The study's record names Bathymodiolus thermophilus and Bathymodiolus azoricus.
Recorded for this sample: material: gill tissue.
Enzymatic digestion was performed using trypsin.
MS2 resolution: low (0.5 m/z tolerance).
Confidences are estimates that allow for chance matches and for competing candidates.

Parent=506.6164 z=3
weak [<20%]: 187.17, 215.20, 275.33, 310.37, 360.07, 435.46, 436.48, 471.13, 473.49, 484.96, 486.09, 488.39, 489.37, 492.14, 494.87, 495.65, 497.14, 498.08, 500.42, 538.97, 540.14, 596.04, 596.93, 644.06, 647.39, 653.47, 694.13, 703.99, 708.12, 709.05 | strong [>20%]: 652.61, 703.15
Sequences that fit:
  ITINMGLGSALGDKK [very strong]
Modifications: none
Formula: C65H116N18O21S
Calculated monoisotopic mass: 1516.8283 Da
Explained intensity: 66%
Cleavages seen: 6 of 14
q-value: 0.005
Peak annotations: 187.17 -> a2; 215.20 -> b2; 275.33 -> y2; 473.49 -> y10++; 538.97 -> y11++; 596.04 -> y12++; 652.61 -> y13++; 703.15 -> y14++